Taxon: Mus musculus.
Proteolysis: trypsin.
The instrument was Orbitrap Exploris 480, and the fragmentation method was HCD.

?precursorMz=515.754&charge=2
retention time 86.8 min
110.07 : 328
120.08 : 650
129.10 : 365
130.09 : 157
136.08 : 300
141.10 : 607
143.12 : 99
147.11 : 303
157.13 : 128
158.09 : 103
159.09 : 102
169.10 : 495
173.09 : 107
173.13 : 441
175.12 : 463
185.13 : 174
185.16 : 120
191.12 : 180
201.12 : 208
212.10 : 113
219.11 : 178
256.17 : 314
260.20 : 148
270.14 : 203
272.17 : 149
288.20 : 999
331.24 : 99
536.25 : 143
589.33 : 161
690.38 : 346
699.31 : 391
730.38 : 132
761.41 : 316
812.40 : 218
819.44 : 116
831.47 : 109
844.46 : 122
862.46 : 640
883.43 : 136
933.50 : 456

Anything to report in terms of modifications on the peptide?
No.

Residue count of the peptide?
Its length is 8 residues.

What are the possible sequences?
FAIYETMR
Match confidence: almost certain, 99%

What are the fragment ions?
120.08: F immonium | 136.08: Y immonium | 158.09: y1-NH3 | 175.12: y1 | 191.12: a2 | 219.11: b2 | 536.25: y4 | 699.31: y5 | 812.40: y6 | 883.43: y7

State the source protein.
Mitochondrial dicarboxylate carrier (Slc25a10, Q9QZD8), residues 78 to 85.

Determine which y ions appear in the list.
y1, y4, y5, y6 and y7.

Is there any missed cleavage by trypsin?
None were missed.

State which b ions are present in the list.
b2.